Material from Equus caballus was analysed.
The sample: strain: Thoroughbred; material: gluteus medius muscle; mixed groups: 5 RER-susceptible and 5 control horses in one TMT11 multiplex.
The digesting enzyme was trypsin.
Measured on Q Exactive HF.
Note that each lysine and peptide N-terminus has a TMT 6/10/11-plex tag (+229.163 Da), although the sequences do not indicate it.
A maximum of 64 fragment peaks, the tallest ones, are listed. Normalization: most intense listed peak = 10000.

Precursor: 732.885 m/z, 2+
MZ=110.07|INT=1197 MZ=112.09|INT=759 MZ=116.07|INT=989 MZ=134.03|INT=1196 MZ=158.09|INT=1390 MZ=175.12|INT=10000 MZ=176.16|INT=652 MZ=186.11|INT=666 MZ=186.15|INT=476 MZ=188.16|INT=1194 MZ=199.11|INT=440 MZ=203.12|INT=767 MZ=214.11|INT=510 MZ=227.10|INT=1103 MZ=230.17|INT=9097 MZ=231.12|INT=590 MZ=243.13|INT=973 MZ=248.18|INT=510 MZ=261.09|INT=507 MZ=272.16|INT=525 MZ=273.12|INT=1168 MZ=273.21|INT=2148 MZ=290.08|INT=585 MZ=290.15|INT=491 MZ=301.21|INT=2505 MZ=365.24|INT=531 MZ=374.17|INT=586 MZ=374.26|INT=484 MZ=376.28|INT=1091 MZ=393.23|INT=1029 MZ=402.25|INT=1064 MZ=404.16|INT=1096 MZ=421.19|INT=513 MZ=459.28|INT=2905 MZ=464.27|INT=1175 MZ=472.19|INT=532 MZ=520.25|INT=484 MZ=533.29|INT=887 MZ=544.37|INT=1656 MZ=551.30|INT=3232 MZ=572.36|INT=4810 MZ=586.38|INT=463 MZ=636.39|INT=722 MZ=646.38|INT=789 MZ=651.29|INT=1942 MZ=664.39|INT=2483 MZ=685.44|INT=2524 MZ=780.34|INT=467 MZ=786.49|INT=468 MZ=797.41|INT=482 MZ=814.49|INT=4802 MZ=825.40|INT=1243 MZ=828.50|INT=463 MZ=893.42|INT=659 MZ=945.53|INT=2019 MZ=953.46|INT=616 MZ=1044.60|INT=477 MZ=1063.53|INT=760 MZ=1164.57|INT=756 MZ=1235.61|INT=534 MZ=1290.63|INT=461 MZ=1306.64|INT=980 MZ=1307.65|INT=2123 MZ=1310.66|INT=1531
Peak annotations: y1 +R at 175.12 | y2 +D at 290.15 | y3 +M at 421.19 | y4 +V at 520.25 | y5 +M at 651.29 | y6 +E at 780.34 | y7 +I at 893.42 | y9 +GI at 1063.53 | y10 +T at 1164.57 | b1 +A at 301.21 | b2 +T at 402.25 | b3 +G at 459.28 | b4 +I at 572.36 | b5 +I at 685.44 | b6 +E at 814.49 | b7 +M at 945.53 | b8 +V at 1044.60 | y1-NH3 at 158.09 | y2-NH3 at 273.12 | y3-NH3 at 404.16 | a1 at 273.21 | a2 at 374.26 | a4 at 544.37 | a6 at 786.49 | int MV-CO at 203.12 | int MV at 231.12 | int IE at 243.13 | int EM at 261.09 | int TGI at 272.16 | int IEM at 374.17 | imm. R-NH3 at 112.09 | tag ion at 230.17
Likeliest peptide: ATGIIEMVMDR
ID confidence: 99%
Lower-ranked matches: nothing close
Modified residues: only the fixed ones
Monoisotopic mass: 1463.7679 Da
Explained intensity: 66%
Backbone bonds with an ion: 10 of 10
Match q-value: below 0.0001
Protein's organism: Equus caballus
Observed mass: 1463.755 Da